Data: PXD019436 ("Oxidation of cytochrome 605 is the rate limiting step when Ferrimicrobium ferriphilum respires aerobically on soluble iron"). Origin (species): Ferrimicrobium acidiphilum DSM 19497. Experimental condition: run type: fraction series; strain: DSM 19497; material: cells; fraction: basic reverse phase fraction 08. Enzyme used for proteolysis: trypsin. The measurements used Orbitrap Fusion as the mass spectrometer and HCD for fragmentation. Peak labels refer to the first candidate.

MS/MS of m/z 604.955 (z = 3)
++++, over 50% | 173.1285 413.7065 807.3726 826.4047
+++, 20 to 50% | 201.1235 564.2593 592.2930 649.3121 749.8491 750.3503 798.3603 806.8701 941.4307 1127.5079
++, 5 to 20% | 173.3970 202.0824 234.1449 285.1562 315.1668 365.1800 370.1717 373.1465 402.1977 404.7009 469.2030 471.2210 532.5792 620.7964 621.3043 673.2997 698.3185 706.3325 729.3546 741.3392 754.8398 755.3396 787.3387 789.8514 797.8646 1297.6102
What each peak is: 173.13 is a_2, 201.12 is b_2, 202.08 is int(NS), 234.14 is y_2, 285.16 is int(NGL), 315.17 is b_3, 365.18 is y_7++, 373.15 is int(NSNG), 402.20 is b_4, 404.70 is y_8-H2O++, 413.71 is y_8++, 471.22 is y_9++, 564.26 is y_10++, 592.29 is y_6, 620.80 is y_11++, 649.31 is y_12++, 706.33 is y_13++, 729.35 is y_7, 741.34 is y_14-NH3++, 749.85 is y_14++, 750.35 is y_14++ iso1, 754.84 is b_14++, 755.34 is b_14++ iso1, 797.86 is y_15-H2O++, 798.36 is y_15-NH3++, 806.87 is y_15++, 807.37 is y_15++ iso1, 826.40 is y_8, 941.43 is y_9, 1127.51 is y_10, 1297.61 is y_12
Leading candidate: SLNSNGLWDPHGQ[Deamidated]TASK (high, 95%)
PTMs: deamidation on Q13
Matched intensity: 92%
Bond coverage: 12 of 16
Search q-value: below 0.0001
Protein match: Cytochrome aa3 subunit 3 (FEAC_24980, A0A0D8FRA8)
Residues: 55-71
Organism: Ferrimicrobium acidiphilum
Precursor neutral mass: 1811.843 Da